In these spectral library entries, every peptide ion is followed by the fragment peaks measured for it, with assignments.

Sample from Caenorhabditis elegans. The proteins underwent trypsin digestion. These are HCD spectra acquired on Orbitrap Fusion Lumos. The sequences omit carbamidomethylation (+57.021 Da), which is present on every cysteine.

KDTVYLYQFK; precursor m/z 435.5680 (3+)
110.072	47	?
115.086	25	?
119.050	30	?
120.081	113	immonium F
129.102	201	y1-H2O
130.087	74	y1-NH3
136.076	999	immonium Y
145.308	25	?
147.113	143	y1
157.134	34	?
169.134	178	?
173.129	101	?
175.119	234	?
181.097	85	?
183.150	36	?
185.131	36	?
185.166	68	?
197.129	237	?
199.181	128	?
201.124	82	?
208.098	40	?
213.123	40	?
215.141	70	?
226.119	90	b2-H2O
227.105	45	b2-NH3
227.176	101	?
242.151	246	?
244.130	366	b2
247.144	69	?
249.099	45	?
249.161	154	?
255.147	82	?
258.124	59	?
267.055	40	?
272.172	74	?
275.103	78	?
276.136	63	?
276.170	65	y2-H2O
277.154	87	y2-NH3
280.169	48	?
284.199	60	?
286.151	48	?
292.130	328	?
294.183	477	y2
298.142	50	?
298.176	66	?
303.178	57	?
303.214	40	?
305.479	36	?
322.189	55	?
327.168	52	b3-H2O
327.237	64	?
345.179	99	b3
355.236	69	?
371.244	52	?
376.733	76	?
377.890	44	?
402.248	445	?
404.232	186	y3-H2O
405.216	371	y3-NH3
407.195	186	?
408.191	42	?
416.256	108	?
422.243	148	y3
426.234	80	b4-H2O
439.201	69	YQF internal
444.247	270	b4
472.289	133	?
473.293	171	?
515.332	766	?
561.297	45	?
571.362	83	?
572.364	132	?
579.315	117	a5
585.306	810	y4
589.302	124	b5-H2O
607.310	223	b5
628.416	535	?
659.372	45	?
672.405	192	?
673.408	540	?
674.402	43	?
698.389	332	y5
702.379	66	b6-H2O
720.386	66	?
741.501	57	?
743.444	932	?
770.458	54	?
773.428	73	?
798.523	89	?
824.563	43	?
861.462	71	y6
1170.493	49	?
Confidence in the match: near certain, 99%